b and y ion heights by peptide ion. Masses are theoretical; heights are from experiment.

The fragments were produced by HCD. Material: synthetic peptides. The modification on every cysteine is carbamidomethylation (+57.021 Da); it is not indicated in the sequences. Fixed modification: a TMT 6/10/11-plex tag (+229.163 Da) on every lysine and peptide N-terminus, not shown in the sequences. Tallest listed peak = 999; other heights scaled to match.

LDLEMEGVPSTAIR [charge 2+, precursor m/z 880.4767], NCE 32
175.119 -> 480 y1
288.203 -> 40 y2
343.254 -> 380 b1
359.240 -> 50 y3
458.281 -> 999 b2
460.288 -> 50 y4
547.320 -> 20 y5
571.365 -> 200 b3
644.373 -> 420 y6
700.408 -> 420 b4
743.441 -> 50 y7
800.462 -> 400 y8
831.448 -> 160 b5
929.505 -> 140 y9
960.491 -> 230 b6
1017.512 -> 320 b7
1060.546 -> 240 y10
1116.581 -> 470 b8
1189.588 -> 140 y11
1300.666 -> 20 b10
1302.672 -> 300 y12
1401.713 -> 20 b11
1417.699 -> 180 y13
1472.750 -> 20 b12
1585.834 -> 50 b13

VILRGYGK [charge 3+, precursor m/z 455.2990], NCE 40
298.684 -> 20 y3^2
329.239 -> 899 b1
356.258 -> 150 b4^2
376.276 -> 260 y1
384.768 -> 40 b5^2
405.245 -> 40 y5^2
433.297 -> 979 y2
442.323 -> 999 b2
461.787 -> 60 y6^2
466.300 -> 10 b6^2
494.811 -> 40 b7^2
518.329 -> 170 y7^2
555.407 -> 330 b3
596.361 -> 340 y3
653.382 -> 649 y4
809.483 -> 20 y5
988.614 -> 20 b7

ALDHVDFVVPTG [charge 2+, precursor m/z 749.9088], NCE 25
177.087 -> 20 y2
274.140 -> 729 y3
373.208 -> 50 y4
514.274 -> 50 b7^2
563.808 -> 999 b8^2
613.343 -> 899 b9^2
661.869 -> 40 b10^2
712.393 -> 50 b11^2
765.446 -> 30 b5
1126.609 -> 80 b8
1225.678 -> 440 b9

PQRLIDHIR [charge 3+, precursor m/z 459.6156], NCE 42
175.119 -> 999 y1
213.135 -> 20 y3^2
288.203 -> 130 y2
306.195 -> 170 b3^2
362.737 -> 50 b4^2
419.279 -> 50 b5^2
425.262 -> 470 y3
455.282 -> 180 b2
476.793 -> 450 b6^2
540.289 -> 120 y4
545.322 -> 20 b7^2
611.383 -> 30 b3
653.373 -> 70 y5
724.467 -> 30 b4
766.457 -> 70 y6
952.578 -> 40 b6

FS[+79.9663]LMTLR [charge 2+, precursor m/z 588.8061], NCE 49
175.119 -> 999 y1
288.203 -> 120 y2
377.239 -> 320 b1
389.251 -> 80 y3
520.291 -> 60 y4
633.375 -> 70 y5